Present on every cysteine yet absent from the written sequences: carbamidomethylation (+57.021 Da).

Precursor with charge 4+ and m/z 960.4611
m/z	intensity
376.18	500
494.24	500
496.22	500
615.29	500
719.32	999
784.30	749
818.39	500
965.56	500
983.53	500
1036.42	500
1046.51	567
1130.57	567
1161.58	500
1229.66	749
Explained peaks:
y3: 376.18
y6: 719.32
y7: 818.39
y9: 1046.51
b11: 1130.57
b22^2+: 1161.58
b10-H2O: 983.53
Putative peptide: LTIGTDIDTAEVLEEMGAEHVPCPVDDIVVDEDNK (confidence 0.60)

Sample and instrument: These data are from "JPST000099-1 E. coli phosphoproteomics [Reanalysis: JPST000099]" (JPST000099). The sample originates from Escherichia coli. Peptides were generated by digestion with trypsin. These spectra were measured on TripleTOF 5600.